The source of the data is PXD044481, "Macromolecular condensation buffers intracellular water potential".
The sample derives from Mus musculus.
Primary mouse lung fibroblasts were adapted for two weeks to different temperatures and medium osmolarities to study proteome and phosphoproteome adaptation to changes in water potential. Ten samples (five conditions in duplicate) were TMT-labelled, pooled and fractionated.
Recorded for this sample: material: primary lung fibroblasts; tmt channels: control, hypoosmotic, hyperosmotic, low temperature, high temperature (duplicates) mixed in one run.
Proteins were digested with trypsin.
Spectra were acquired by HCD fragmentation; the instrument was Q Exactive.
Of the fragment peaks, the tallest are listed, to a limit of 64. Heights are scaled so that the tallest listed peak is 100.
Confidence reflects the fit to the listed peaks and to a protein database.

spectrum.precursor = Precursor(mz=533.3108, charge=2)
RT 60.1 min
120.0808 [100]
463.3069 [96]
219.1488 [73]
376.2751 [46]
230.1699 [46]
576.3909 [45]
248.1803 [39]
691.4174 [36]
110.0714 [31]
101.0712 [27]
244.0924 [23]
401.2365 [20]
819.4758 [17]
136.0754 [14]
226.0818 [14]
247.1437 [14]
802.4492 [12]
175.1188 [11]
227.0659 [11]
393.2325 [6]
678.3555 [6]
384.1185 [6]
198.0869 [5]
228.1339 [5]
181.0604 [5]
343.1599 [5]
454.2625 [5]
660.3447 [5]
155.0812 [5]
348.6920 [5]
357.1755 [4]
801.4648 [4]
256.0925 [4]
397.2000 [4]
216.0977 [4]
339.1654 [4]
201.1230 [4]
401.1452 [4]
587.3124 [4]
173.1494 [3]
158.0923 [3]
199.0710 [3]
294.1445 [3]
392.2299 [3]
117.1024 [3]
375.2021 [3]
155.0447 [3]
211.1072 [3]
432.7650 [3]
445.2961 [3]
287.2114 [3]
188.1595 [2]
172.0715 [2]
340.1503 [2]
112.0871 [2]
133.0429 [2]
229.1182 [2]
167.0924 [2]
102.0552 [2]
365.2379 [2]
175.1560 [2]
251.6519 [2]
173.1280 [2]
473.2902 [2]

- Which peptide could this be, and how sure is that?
  FVQDLSK[TMT6plex] (firm)

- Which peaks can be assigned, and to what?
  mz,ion
101.0712,imm Q
120.0808,imm F
173.1280,int(LS-CO)
201.1230,int(LS)
216.0977,int(QD-CO)
219.1488,a2
228.1339,int(VQ)
229.1182,int(DL)
230.1699,whole tag
244.0924,int(QD)
247.1437,b2
343.1599,int(VQD)
357.1755,int(QDL)
375.2021,b3
376.2751,y1
401.2365,y5-H2O^2
445.2961,y2-H2O
463.3069,y2
576.3909,y3
691.4174,y4
801.4648,y5-H2O
802.4492,y5-NH3
819.4758,y5

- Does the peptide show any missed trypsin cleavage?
  No site was missed.

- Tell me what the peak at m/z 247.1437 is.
  The peak at m/z 247.1437 is the ion b2, which here means the first 2 residues (FV), charge 1+.